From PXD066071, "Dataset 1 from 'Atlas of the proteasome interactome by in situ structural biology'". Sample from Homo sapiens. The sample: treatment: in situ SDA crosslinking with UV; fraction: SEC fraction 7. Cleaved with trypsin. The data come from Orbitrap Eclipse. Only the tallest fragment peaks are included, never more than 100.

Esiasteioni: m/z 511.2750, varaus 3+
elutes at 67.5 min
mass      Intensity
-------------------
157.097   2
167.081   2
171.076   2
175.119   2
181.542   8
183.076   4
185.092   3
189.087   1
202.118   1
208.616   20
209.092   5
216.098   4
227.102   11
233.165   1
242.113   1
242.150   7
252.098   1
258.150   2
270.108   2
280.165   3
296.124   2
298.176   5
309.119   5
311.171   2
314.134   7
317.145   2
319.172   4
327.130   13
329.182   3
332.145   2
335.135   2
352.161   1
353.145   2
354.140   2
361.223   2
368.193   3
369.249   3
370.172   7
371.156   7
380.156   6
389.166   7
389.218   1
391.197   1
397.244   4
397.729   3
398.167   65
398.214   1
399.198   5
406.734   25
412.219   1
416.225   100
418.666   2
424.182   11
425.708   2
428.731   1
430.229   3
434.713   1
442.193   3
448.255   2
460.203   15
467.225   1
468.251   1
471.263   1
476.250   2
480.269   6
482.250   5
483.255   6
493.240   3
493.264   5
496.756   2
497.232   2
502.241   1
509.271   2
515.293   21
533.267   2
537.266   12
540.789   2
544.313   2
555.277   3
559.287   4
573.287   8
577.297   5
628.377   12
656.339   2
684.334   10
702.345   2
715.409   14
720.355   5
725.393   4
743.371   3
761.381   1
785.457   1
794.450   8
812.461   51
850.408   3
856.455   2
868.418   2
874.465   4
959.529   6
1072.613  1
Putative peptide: [Acetyl]-TTSGALFPSLVPGSR
How sure: very strong
Not ruled out: nothing close
Modifications: acetylation on the N-terminus
Molecular formula: C68H110N18O22
Monoisotopic mass: 1530.8042 Da
Bond coverage: 11 of 14
Protein match: Proteasomal ubiquitin receptor ADRM1 (ADRM1, Q16186)
Protein positions: 2-16
Species: Homo sapiens
Interpreted peaks:
157.097  internal PS-CO
167.081  internal PS-H2O
171.076  internal TS-H2O
175.119  y1
185.092  internal PS
189.087  internal TS
208.616  y4++
216.098  internal SGA
227.102  b2-H2O
242.113  internal PGS
242.150  internal GAL
258.150  y5++
280.165  internal PSL-H2O
298.176  internal PSL
314.134  b3-H2O
317.145  internal TSGA
319.172  y3
329.182  internal SGAL
332.145  b3
371.156  b4-H2O
389.166  b4
389.218  internal GALF
397.244  internal PSLV
397.729  y8-H2O++
398.214  y4-H2O
399.198  y4-NH3
406.734  y8++
416.225  y4
442.193  b5-H2O
460.203  b5
471.263  y9-H2O++
480.269  y9++
515.293  y5
555.277  b6-H2O
573.287  b6
628.377  y6
702.345  b7-H2O
715.409  y7
720.355  b7
794.450  y8-H2O
812.461  y8
959.529  y9
1072.613  y10